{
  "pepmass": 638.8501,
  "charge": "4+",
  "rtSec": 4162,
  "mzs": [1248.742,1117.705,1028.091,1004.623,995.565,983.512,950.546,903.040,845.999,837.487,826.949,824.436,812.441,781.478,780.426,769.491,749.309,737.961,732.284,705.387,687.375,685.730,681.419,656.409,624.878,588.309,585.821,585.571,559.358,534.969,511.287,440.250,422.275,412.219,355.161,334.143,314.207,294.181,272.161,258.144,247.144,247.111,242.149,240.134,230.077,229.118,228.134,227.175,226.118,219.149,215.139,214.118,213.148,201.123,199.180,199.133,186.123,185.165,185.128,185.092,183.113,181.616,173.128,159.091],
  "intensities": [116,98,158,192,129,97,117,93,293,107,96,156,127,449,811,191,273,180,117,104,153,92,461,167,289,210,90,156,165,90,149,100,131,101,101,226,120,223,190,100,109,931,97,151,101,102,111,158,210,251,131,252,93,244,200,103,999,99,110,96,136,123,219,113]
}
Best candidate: VFNDSGEIESIIMLGQKAVVKFK, probability 99%
Modified residues: none; Molecular formula: C116H190N28O34S; Calculated monoisotopic mass: 2551.3720 Da; Mass error: -0.3 ppm; Cleavages seen: 12 of 22; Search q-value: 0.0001; Organism: Drosophila melanogaster; Residues whose order the peaks leave open: V1-F2, N3-S5, G6-E7, G15-V20, F22-K23
Fragment assignments:
ion	m/z
a2	219.149
b2	247.144
y2	294.181
internal SII	314.207
y3	422.275
y10++	559.358
y11++	624.878
y12++	681.419
b7-NH3	732.284
y13++	737.961
b7	749.309
y14++	781.478
y15-NH3++	837.487
y15++	845.999
y18++	995.565
y9	1004.623
y10	1117.705
y11	1248.742

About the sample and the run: Taxonomy: Drosophila melanogaster. Sample conditions: material: ovary; genotype: transgenic Zucchini-TurboID; treatment: bait: Zucchini-TurboID; extract: streptavidin-enriched biotinylated peptides. Proteolytic enzyme: trypsin. Instrument: Orbitrap Eclipse; fragmentation: HCD.